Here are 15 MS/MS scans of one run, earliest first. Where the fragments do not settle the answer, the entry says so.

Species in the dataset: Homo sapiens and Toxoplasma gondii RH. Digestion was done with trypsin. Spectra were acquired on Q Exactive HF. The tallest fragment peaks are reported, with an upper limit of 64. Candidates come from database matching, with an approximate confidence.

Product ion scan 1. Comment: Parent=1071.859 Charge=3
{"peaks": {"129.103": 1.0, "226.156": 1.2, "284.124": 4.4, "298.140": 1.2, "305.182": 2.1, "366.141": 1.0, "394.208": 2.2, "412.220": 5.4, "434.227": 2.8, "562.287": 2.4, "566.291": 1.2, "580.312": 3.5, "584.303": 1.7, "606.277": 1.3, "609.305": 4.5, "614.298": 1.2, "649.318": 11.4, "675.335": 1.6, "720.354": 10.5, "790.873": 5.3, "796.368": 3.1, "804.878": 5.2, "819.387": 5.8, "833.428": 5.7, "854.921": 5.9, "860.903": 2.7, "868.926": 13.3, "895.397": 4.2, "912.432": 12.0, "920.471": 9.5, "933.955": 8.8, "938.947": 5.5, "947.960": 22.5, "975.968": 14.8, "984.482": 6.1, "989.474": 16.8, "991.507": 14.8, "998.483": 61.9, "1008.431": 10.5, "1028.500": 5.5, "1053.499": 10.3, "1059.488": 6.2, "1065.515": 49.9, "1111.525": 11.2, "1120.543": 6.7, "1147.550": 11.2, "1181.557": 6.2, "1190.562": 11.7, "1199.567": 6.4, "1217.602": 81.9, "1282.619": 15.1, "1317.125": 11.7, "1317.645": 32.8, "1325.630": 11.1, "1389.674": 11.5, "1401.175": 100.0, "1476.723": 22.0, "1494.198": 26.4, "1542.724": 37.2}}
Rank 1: KPGEPAPSTRPSGSAC(+57.02)GVSATPEASLASQESAK via the M+1 peak
Conf.: 99%
Other contenders: -
Ions assigned:
1401.175,y29^2
1217.602,y12
998.483,b21^2
1065.515,precursor-H2O^3
1542.724,y32^2
1317.645,b28-NH3^2
1494.198,y31^2
947.960,b20^2
1476.723,y15
989.474,b21-H2O^2
1282.619,b27^2
991.507,y10
975.968,y20^2
868.926,b18^2
912.432,b19^2
1317.125,y27^2
1190.562,b25^2
1389.674,y14
649.318,y6
1111.525,b23^2
720.354,y7
920.471,y9
1120.543,y11
1181.557,b25-H2O^2
819.387,b17^2
833.428,y8
938.947,b20-H2O^2
412.220,b4
790.873,b16^2
609.305,y12^2
284.124,int PGE
580.312,b6
434.227,y4
562.287,y5
394.208,b4-H2O
305.182,y3
675.335,b14^2
226.156,b2
298.140,int EPA
129.103,y1-H2O

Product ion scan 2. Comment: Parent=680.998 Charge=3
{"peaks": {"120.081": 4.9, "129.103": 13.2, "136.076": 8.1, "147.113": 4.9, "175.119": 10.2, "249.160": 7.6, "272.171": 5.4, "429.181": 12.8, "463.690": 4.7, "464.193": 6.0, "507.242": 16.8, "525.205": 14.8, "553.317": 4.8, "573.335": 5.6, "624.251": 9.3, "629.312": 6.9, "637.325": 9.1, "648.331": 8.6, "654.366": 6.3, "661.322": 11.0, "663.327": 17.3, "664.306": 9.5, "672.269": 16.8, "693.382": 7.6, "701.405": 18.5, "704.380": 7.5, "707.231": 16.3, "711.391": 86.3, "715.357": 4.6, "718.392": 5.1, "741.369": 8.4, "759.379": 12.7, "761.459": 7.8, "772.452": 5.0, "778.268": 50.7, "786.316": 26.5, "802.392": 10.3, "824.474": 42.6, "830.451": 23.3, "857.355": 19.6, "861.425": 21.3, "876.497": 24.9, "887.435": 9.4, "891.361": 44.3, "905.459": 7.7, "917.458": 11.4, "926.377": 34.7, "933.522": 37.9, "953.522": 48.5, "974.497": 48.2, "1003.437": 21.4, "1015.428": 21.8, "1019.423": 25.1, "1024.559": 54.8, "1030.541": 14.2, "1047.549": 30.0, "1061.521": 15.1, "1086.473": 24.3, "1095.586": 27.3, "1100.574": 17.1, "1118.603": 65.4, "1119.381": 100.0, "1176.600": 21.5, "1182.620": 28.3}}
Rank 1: HADNSFNASAAEIGTQLHR via the M+2 peak
Conf.: 99%
Other contenders: -
Ions assigned:
711.391,y6
1024.559,y9
953.522,y8
824.474,y7
926.377,b9-H2O
1182.620,y11
1095.586,y10
786.316,b7
1086.473,b11
1015.428,b10
857.355,b8
672.269,b6
525.205,b5
429.181,b8^2
175.119,y1
693.382,y6-H2O
654.366,y5
464.193,b9-H2O^2 M+1
120.081,immonium F
553.317,y4
463.690,b9-H2O^2

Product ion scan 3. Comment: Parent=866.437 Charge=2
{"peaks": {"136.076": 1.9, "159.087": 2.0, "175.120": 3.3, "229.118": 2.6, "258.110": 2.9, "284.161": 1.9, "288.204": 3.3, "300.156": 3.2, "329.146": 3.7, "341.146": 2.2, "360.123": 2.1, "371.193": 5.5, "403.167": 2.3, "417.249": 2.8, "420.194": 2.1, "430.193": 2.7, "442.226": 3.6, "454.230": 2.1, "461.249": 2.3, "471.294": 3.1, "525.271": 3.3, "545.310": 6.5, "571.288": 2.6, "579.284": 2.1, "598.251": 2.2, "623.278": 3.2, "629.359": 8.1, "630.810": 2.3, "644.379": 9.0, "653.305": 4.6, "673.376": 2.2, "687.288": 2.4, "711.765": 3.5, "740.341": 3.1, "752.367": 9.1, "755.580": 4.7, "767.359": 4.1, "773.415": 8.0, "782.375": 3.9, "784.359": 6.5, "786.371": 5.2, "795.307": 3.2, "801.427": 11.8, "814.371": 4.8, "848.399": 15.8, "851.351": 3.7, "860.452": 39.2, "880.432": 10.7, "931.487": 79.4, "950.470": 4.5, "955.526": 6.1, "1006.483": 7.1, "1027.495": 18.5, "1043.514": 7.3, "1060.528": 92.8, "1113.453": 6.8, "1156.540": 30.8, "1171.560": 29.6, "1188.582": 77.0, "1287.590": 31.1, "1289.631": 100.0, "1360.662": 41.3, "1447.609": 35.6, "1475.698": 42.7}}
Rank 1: AALDATQEASEVQELR via the M+1 peak
Conf.: 99%
Other contenders: -
Ions assigned:
1289.631,y11
1060.528,y9
931.487,y8
1188.582,y10
1475.698,y13
1360.662,y12
860.452,y7
1171.560,y10-NH3
644.379,y5
773.415,y6
1043.514,y9-NH3
545.310,y4
371.193,b4
786.371,y14-NH3^2
782.375,b8-H2O
329.146,int QEA
442.226,b5
175.120,y1
288.204,y2
525.271,b6-H2O
300.156,int ALD
258.110,int QE
417.249,y3
430.193,int ATQE
229.118,int LD

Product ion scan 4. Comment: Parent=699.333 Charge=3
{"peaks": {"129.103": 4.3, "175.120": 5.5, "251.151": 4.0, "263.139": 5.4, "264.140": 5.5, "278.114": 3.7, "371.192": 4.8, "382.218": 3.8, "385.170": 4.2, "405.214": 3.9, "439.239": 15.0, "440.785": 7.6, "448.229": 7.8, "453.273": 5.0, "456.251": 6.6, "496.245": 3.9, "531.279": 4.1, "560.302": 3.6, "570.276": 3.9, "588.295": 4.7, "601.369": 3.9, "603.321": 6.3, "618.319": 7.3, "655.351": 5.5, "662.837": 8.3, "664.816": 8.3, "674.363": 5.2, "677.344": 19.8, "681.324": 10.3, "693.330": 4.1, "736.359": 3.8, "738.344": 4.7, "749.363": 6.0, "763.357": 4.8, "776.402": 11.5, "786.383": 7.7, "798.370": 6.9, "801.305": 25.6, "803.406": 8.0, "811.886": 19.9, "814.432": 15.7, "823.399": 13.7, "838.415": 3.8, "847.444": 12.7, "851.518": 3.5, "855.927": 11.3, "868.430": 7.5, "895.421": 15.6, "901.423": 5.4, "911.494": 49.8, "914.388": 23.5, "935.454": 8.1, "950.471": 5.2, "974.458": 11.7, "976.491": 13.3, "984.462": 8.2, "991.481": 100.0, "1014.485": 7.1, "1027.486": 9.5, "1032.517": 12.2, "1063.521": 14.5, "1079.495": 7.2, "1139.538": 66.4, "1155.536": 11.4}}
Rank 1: QEETGKEEVSEAVNMSGLR via the M+3 peak
Conf.: 45%
Other contenders: Q(+0.98)EETGKEEVSEAVNMSGLR via the M+2 peak [40%]
Either deamidation, or the instrument picked a heavier isotope.
Ions assigned, assuming the first:
914.388,b8-NH3
677.344,y6
1063.521,y10
976.491,y9
847.444,y8
974.458,y18-NH3^2
776.402,y7
803.406,y15^2
175.120,y1

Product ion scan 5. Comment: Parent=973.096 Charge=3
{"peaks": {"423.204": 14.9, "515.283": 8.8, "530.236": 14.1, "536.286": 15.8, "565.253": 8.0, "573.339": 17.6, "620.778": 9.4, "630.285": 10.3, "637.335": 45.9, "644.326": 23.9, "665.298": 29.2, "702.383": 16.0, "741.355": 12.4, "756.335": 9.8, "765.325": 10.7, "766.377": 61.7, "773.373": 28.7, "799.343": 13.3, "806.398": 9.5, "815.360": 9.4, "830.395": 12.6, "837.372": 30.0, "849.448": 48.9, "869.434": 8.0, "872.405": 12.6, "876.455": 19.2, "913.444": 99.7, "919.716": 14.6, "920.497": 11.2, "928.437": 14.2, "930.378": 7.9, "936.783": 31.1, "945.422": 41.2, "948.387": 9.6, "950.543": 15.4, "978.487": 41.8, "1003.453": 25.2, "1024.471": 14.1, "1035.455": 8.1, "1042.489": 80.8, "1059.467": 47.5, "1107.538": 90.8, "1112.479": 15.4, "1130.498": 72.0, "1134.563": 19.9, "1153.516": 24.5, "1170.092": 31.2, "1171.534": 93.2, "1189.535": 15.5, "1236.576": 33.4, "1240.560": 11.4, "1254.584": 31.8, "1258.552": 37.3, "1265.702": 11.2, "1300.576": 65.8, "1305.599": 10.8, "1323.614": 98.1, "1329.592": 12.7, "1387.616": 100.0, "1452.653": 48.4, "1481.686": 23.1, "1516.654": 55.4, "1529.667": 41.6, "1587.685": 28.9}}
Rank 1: SLDKAEEGDGGAQAAESEEEFETLM(+15.99)TR via the M+1 peak
Conf.: 99%
Other contenders: -
Ions assigned:
1387.616,y11
913.444,y7
1323.614,y11-CH4SO
1171.534,y9
1107.538,y9-CH4SO
1042.489,y8
1130.498,b12
1300.576,y10
766.377,y6
1516.654,y12
849.448,y7-CH4SO
1452.653,y12-CH4SO
1059.467,b11
637.335,y5
978.487,y8-CH4SO
1529.667,b16
945.422,b9
1258.552,b13
1236.576,y10-CH4SO
665.298,b14^2
1587.685,y13
773.373,b7
1153.516,y9-H2O
644.326,b6
573.339,y5-CH4SO
702.383,y6-CH4SO
536.286,y4
1112.479,b12-H2O
423.204,y3
1024.471,y8-H2O
530.236,b11^2
1329.592,b14
830.395,b8
1240.560,b13-H2O
756.335,b7-NH3
620.778,b13-H2O^2
515.283,b5

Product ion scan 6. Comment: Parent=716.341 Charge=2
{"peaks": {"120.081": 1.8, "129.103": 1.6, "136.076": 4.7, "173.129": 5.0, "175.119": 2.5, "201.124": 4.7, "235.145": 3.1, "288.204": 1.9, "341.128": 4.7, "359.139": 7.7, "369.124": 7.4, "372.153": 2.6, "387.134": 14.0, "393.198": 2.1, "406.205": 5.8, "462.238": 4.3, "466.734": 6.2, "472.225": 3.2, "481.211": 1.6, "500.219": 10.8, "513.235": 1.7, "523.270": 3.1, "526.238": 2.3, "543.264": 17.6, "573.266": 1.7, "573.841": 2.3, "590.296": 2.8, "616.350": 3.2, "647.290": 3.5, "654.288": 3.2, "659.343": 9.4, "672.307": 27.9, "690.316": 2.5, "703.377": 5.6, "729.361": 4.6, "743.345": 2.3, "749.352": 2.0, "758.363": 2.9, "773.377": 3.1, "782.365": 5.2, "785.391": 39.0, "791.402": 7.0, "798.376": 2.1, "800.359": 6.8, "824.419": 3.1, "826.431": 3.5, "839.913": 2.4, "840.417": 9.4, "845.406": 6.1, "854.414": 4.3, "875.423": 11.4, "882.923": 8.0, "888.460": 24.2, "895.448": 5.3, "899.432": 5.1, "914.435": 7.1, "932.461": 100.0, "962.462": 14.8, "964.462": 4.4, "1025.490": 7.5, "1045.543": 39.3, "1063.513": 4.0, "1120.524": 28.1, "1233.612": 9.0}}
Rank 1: C(+39.99)GSVIFLEHGSSR
Conf.: 70%
Other contenders: -
Ions assigned:
932.461,y8
1045.543,y9
785.391,y7
672.307,y6
543.264,y5
387.134,b4
500.219,b5
359.139,a4
369.124,b4-H2O
466.734,y8^2
406.205,y4
647.290,b6
472.225,a5
523.270,y9^2
175.119,y1
526.238,y5-NH3
393.198,y7^2
120.081,immonium F

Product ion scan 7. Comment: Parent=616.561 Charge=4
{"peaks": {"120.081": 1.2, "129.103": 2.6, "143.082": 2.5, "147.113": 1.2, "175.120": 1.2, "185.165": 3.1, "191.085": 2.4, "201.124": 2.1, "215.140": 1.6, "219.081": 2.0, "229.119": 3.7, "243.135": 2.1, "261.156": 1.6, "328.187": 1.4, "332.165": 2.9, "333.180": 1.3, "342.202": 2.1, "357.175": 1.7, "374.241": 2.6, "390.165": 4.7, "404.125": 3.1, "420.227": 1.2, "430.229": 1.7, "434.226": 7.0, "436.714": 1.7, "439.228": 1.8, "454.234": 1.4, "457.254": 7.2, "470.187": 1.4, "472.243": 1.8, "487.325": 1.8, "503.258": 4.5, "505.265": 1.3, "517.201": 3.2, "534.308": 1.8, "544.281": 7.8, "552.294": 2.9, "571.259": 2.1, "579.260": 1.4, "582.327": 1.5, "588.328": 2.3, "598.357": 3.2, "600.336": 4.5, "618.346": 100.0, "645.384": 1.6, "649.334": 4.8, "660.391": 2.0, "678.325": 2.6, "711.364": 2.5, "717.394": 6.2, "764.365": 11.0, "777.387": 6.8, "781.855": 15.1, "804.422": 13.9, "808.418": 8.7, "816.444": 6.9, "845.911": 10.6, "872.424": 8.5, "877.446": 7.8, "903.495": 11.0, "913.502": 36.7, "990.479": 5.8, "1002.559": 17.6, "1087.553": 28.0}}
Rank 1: SMLVIEVKPADADTDLDDVC(+57.02)KK via the M+1 peak
Conf.: 90%
Other contenders: -
Ions assigned:
781.855,y14^2
764.365,y6
845.911,y15^2
877.446,y7
649.334,y5
332.165,b3
129.103,y1-H2O
191.085,a2
219.081,b2
534.308,y4
439.228,y7^2
147.113,y1

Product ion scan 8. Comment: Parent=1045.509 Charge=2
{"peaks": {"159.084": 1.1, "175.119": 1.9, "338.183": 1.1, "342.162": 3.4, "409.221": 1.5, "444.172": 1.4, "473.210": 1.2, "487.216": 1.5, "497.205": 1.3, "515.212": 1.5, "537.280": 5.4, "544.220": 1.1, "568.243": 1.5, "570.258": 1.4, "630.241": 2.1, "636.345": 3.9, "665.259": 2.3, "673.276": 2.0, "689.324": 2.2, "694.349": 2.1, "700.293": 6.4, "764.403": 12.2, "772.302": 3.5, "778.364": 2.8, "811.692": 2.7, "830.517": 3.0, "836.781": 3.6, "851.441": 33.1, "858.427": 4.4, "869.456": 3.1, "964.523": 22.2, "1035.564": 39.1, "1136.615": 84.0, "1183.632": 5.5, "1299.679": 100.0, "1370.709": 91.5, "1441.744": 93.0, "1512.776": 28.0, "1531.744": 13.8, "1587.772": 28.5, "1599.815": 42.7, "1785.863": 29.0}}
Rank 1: NSTGESAAAYTALSGAVGAAYR via the M+2 peak
Conf.: 99%
Other contenders: -
Ions assigned:
1299.679,y13
1441.744,y15
1370.709,y14
1136.615,y12
1599.815,y17
1035.564,y11
851.441,y9
1785.863,y19
1512.776,y16
964.523,y10
764.403,y8
700.293,b8-H2O
537.280,y5
636.345,y6
772.302,b9-NH3
630.241,b7-NH3
175.119,y1
409.221,y3
338.183,y2

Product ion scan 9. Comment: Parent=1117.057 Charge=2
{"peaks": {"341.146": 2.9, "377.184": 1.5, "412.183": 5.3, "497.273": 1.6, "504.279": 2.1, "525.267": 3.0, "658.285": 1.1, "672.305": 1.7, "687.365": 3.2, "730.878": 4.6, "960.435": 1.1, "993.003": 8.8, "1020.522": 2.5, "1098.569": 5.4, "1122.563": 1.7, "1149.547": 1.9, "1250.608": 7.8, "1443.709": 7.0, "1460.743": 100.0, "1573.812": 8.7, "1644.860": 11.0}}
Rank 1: M(+15.99)VPNEALPLTEC(+57.02)LKDTVER via the M+2 peak
Conf.: 90%
Other contenders: -
Ions assigned:
1460.743,y12
1644.860,y14
993.003,y17^2
1573.812,y13
1250.608,y10
1443.709,y12-NH3
412.183,int PNEA
730.878,y12^2
525.267,int PNEAL
341.146,int PNE
1020.522,y8
504.279,y4
1149.547,y9
658.285,b6

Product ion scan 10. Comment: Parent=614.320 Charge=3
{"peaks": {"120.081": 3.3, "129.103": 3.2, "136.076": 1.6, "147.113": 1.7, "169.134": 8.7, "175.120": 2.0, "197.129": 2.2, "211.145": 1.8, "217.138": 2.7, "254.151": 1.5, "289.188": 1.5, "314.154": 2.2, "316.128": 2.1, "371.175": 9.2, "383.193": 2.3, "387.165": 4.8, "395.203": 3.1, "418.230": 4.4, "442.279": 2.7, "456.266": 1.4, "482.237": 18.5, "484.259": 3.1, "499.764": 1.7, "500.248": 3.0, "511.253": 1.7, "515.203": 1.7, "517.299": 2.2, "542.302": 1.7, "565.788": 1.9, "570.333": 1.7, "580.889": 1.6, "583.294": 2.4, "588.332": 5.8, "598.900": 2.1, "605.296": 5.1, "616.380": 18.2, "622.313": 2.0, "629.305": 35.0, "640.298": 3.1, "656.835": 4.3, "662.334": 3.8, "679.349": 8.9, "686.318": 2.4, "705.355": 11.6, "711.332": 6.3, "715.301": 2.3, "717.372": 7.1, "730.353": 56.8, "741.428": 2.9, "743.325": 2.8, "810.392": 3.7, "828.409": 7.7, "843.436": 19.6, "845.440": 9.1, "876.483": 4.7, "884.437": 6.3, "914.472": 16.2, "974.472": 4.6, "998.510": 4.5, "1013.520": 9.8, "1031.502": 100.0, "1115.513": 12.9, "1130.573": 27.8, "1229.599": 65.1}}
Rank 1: C(+57.02)PLLKPW(+31.99)ALTFSYGR
Conf.: 90%
Other contenders: -
Ions assigned:
1229.599,y10
730.353,y6
629.305,y5
843.436,y7
482.237,y4
914.472,y8
1115.513,y9-NH3
371.175,b3
679.349,y11^2
387.165,int PW(+31.99)A
998.510,b8
120.081,immonium F
395.203,y3
484.259,b4
500.248,int PW(+31.99)AL
316.128,int PW(+31.99)
175.120,y1
211.145,int PL
499.764,b8^2
136.076,immonium Y
456.266,a4

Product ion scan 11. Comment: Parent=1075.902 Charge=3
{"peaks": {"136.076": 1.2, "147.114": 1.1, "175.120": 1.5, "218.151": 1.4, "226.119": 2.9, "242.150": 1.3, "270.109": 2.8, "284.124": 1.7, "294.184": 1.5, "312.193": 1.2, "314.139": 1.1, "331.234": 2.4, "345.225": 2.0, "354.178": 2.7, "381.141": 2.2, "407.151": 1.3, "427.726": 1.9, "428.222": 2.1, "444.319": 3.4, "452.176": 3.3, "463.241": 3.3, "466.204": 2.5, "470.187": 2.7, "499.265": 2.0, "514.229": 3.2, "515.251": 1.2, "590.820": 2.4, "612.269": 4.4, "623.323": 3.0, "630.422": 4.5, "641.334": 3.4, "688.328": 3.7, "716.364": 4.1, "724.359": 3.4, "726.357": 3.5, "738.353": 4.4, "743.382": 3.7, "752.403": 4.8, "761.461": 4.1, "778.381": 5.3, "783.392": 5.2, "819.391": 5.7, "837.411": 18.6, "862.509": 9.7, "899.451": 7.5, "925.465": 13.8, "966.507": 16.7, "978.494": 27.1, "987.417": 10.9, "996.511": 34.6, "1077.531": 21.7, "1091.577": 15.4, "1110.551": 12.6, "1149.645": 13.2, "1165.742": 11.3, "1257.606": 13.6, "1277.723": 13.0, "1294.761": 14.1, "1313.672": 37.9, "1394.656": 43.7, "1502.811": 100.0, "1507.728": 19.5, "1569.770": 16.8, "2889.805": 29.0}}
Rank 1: QIVAEQNAAAIAAEGPDAPQQSTVTMSVLLAK via the M+3 peak
Conf.: 90%
Other contenders: -
Ions assigned:
1502.811,y14
996.511,b10
978.494,b10-H2O
837.411,b8-NH3
1091.577,b11-H2O
925.465,b9
1149.645,y11
1277.723,y12
862.509,y8
783.392,b7
630.422,y6
761.461,y7
444.319,y4
226.119,int PQ
270.109,int GPD
354.178,int PQQ
331.234,y3
284.124,int EGP
218.151,y2
242.150,b2
147.114,y1

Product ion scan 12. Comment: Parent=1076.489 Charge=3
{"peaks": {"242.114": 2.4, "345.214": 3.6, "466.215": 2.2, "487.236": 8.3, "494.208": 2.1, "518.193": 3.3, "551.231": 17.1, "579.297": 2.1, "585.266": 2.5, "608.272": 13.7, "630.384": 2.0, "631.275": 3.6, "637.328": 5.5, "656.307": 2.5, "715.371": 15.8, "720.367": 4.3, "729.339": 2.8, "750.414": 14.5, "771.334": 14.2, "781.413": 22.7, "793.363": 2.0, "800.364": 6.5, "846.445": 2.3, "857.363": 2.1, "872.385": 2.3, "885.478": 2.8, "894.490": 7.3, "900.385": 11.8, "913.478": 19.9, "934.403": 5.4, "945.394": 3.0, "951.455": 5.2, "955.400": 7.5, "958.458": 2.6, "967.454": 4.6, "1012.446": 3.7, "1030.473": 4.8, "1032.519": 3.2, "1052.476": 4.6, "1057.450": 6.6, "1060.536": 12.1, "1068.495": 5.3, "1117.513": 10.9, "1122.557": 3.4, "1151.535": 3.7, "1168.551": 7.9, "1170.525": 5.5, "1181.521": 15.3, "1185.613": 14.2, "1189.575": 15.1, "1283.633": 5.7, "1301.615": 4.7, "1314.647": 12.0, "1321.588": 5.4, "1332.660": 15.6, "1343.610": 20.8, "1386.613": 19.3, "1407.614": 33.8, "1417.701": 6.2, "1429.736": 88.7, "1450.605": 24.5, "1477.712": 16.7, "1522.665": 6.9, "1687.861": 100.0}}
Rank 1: HDIGTLLYFEQC(+57.02)GVAAPVC(+57.02)EGDLEPC(+57.02)M(+15.99)K via the M+2 peak
Conf.: 85%
Other contenders: -
Ions assigned:
1450.605,y12
913.478,b8
1386.613,b25^2
551.231,y4
1189.575,b10
750.414,b7
1060.536,b9
487.236,y4-CH4SO
637.328,b6
885.478,a8
793.363,y6

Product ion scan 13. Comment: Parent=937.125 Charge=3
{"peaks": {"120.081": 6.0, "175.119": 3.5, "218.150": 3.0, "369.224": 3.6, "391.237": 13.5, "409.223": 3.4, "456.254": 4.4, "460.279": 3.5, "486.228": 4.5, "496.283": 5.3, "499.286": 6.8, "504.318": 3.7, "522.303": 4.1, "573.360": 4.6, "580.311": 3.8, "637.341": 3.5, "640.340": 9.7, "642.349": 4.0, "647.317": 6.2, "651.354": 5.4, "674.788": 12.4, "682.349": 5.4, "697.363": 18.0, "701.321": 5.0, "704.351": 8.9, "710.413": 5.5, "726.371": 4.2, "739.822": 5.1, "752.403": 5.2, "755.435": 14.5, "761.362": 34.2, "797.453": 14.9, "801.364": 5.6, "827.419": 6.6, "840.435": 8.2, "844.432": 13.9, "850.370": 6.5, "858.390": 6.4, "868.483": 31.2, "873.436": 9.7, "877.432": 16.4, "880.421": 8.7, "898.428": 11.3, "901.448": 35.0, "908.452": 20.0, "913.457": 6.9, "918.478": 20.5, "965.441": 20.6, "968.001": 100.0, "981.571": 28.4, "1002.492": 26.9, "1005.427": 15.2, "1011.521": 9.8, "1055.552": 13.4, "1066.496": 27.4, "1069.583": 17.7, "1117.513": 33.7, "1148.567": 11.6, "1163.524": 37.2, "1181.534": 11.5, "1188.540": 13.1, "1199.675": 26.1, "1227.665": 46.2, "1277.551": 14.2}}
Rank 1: GPDPFWSSPPVGSHQYWQLSVSPPR via the M+1 peak
Conf.: 70%
Other contenders: -
Ions assigned:
968.001,y17^2
1002.492,y18-H2O^2
1069.583,y9
755.435,y7
1011.521,y18^2
120.081,immonium F
456.254,y4
642.349,y6
369.224,y3
175.119,y1

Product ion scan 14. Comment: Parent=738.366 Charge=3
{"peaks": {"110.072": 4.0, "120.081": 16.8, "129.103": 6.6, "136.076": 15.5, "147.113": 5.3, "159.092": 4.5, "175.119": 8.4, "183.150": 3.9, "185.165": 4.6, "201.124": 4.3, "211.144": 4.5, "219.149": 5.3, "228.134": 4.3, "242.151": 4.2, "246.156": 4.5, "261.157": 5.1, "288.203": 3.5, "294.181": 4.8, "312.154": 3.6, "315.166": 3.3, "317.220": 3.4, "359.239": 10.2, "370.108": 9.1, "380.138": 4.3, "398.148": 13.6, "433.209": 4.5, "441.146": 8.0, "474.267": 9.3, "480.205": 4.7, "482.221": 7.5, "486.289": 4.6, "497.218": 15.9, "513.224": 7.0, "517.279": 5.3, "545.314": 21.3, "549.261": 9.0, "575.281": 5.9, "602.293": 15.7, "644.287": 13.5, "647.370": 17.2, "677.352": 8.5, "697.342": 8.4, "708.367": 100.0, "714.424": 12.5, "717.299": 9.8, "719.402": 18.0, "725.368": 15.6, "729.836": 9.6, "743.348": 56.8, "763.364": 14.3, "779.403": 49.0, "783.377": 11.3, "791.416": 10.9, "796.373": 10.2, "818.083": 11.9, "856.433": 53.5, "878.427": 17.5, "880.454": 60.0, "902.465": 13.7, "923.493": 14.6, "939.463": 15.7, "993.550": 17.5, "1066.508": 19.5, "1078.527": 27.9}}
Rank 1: EMHVFVILTDM(+15.99)TAYADALR via the M+1 peak
Conf.: 98%
Other contenders: -
Ions assigned:
708.367,y6
880.454,y8
743.348,b6
856.433,b7
779.403,y7
120.081,immonium F
497.218,b4
136.076,immonium Y
398.148,b3
644.287,b5
359.239,y3
474.267,y4
175.119,y1
380.138,b3-H2O
110.072,immonium H
288.203,y2

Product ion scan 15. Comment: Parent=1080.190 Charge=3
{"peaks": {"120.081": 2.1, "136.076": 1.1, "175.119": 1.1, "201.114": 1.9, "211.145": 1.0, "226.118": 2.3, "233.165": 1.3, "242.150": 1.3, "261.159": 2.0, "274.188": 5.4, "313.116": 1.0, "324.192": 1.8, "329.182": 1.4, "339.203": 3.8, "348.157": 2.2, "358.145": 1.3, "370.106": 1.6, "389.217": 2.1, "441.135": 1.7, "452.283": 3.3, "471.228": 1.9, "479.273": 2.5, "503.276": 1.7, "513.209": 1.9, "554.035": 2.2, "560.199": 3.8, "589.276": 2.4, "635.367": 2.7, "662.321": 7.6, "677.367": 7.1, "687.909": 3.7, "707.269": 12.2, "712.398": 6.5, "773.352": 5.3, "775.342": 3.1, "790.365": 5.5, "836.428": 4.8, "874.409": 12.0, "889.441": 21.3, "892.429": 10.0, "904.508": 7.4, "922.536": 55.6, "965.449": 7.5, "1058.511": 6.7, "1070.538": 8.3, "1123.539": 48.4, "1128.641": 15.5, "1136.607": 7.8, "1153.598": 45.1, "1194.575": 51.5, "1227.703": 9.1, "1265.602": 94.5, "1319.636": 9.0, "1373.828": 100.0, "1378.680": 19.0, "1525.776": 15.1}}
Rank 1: DKHDILNFGIPMGC(+57.02)NFIAASFVQSADDVR via the M+1 peak
Conf.: 65%
Other contenders: DKHDILNFGIPMGC(+57.02)N(+0.98)FIAASFVQSADDVR [25%]
Either deamidation, or the instrument picked a heavier isotope.
Ions assigned, assuming the first:
1265.602,y12
1194.575,y11
1123.539,y10
1153.598,b10
889.441,y8
1378.680,y13
1525.776,y14
707.269,int PMGC(+57.02)NF
662.321,y6
790.365,y7
274.188,y2
773.352,y7-NH3
836.428,b7
560.199,int PMGC(+57.02)N
589.276,y11-NH3^2
226.118,b2-H2O
120.081,immonium F
389.217,y3
261.159,int FI
233.165,int FI-CO
175.119,y1
211.145,int IP